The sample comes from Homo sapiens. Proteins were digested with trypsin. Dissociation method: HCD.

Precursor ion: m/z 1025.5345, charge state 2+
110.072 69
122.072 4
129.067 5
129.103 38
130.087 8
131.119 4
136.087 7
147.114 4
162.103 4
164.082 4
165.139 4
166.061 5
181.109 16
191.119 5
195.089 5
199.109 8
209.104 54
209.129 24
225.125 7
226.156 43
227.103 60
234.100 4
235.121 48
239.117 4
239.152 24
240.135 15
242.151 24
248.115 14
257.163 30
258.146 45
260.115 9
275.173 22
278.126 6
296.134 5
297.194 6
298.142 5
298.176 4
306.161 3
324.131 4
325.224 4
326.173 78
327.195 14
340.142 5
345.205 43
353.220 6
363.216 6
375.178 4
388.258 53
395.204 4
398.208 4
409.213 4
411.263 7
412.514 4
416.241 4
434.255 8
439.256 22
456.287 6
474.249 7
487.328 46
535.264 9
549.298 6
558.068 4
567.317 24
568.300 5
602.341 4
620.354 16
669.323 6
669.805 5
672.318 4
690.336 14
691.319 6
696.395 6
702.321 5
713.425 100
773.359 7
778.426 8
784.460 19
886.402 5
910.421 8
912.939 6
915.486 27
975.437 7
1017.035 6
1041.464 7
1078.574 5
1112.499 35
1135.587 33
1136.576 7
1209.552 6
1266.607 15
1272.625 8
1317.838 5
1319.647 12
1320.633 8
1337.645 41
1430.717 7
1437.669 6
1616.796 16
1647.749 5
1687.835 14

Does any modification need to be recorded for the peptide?
No modification to report.

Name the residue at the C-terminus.
Lysine (K).

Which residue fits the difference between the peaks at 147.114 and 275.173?
That is a gap of 128.059, so it matches glutamine (Q) (residue mass 128.059).

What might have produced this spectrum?
KPHASVGTHGYMAPEVLQK [99%]

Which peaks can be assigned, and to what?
{"y1 +K": 147.11, "y2 +Q": 275.17, "y3 +L": 388.26, "y4 +V": 487.33, "y6 +PE": 713.43, "y7 +A": 784.46, "y9 +YM": 1078.57, "y10 +G": 1135.59, "y10²⁺": 568.30, "y11 +H": 1272.63, "y13 +GT": 1430.72, "y15 +SV": 1616.80, "y16 +A": 1687.84, "b2 +KP": 226.16, "b3 +H": 363.22, "b4 +A": 434.26, "b6 +SV": 620.35, "b8 +GT": 778.43, "b9 +H": 915.49, "b12 +GYM": 1266.61, "b13 +A": 1337.65, "b13²⁺": 669.32, "y1-H2O": 129.10, "y1-NH3": 130.09, "y2-H2O": 257.16, "y2-NH3": 258.15, "y6-NH3": 696.40, "b2-NH3": 209.13, "b3-H2O": 345.21, "b4-H2O": 416.24, "b6-H2O": 602.34, "b13-H2O": 1319.65, "b13-NH3": 1320.63, "b15-H2O²⁺": 773.36, "parent-NH3²⁺": 1017.04, "int(HA-CO)": 181.11, "int(HG)": 195.09, "int(PE-CO)": 199.11, "int(HA)": 209.10, "int(PE)": 227.10, "int(PH)": 235.12, "int(TH)": 239.12, "int(LQ)": 242.15, "int(HAS-H2O)": 278.13, "int(HAS)": 296.13, "int(APE)": 298.14, "int(PEV)": 326.17, "int(HASV)": 395.20, "int(PEVL)": 439.26, "int(PEVLQ)": 567.32, "imm H": 110.07}

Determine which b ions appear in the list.
b2, b3, b4, b6, b8, b9, b12 and b13.